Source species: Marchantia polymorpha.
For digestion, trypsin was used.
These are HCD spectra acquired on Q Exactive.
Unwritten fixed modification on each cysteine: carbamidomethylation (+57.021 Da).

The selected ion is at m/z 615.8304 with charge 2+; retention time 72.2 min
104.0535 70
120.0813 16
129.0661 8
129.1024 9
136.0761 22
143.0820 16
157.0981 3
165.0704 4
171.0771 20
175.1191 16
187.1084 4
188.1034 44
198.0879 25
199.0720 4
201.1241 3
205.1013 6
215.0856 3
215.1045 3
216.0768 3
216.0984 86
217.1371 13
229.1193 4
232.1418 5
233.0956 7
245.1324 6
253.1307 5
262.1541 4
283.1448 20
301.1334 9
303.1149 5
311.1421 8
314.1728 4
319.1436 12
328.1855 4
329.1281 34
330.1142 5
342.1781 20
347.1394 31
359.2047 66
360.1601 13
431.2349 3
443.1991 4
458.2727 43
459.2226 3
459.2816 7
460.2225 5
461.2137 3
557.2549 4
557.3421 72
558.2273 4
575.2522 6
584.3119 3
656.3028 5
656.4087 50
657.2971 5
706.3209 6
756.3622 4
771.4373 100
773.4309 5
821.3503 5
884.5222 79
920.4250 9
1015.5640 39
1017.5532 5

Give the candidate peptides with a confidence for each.
NTMLDVVVPSR
Certainty: almost certain

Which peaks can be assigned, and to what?
M immonium (104.0535) | y1+ (175.1191) | int DV-CO (187.1084) | a2+ (188.1034) | b2-H2O+ (198.0879) | b2-NH3+ (199.0720) | int LD-CO (201.1241) | int TM-CO (205.1013) | int TM-H2O (215.0856) | int DV (215.1045) | b2+ (216.0984) | int ML-CO (217.1371) | int LD (229.1193) | int TM (233.0956) | int ML (245.1324) | y2+ (262.1541) | int DVV (314.1728) | a3+ (319.1436) | int LDV (328.1855) | b3-H2O+ (329.1281) | b3-NH3+ (330.1142) | y3-NH3+ (342.1781) | b3+ (347.1394) | y3+ (359.2047) | int MLD (360.1601) | b4-NH3+ (443.1991) | y4+ (458.2727) | b4+ (460.2225) | y5+ (557.3421) | b5-NH3+ (558.2273) | b5+ (575.2522) | b6-H2O+ (656.3028) | y6+ (656.4087) | b6-NH3+ (657.2971) | b7-NH3+ (756.3622) | y7+ (771.4373) | y8+ (884.5222) | y9+ (1015.5640)

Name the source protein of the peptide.
Uncharacterized protein (AXG93_4012s1350, A0A176VJV6), residues 243 to 253 (other genes whose proteins hold it: 1).

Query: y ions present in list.
y1, y2, y3, y4, y5, y6, y7, y8 and y9.

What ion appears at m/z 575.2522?
m/z 575.2522 is labelled b5+, which refers to the first 5 residues (NTMLD), charge 1+.